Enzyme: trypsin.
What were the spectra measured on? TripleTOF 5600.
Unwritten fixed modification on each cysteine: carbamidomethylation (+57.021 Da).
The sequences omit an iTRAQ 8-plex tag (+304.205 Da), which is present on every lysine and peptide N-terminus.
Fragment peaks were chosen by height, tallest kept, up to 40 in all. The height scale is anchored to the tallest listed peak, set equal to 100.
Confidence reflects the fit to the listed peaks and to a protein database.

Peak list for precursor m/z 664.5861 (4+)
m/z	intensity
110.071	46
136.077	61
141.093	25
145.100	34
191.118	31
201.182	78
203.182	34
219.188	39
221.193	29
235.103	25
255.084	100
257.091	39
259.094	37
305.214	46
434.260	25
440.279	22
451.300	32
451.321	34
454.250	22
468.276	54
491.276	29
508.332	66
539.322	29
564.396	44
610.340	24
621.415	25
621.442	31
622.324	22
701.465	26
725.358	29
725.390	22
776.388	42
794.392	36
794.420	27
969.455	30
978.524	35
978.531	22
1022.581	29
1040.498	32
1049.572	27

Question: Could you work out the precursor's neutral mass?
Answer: Using (m/z − 1.00728) × 4, the mass is 2654.315 Da.

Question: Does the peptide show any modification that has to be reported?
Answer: Negative.

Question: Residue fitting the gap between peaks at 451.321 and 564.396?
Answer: Here the gap is 113.075, a match for leucine or isoleucine (L/I) with its residue mass of 113.084.

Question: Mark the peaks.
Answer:
imm. H 110.071
imm. Y 136.077
whole tag 305.214
a1 440.279
y1 451.321
b1 468.276
b2 539.322
y2 564.396
b3 610.340
y3 701.465
b4 725.390
b6 969.455
b7 1040.498

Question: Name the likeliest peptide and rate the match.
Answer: YAADEDAFFADYAEAHLK - secure, 99%

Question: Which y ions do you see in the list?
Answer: y1, y2 and y3.

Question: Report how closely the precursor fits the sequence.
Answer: Since the calculated m/z is 664.5851, the error works out to +1.5 ppm.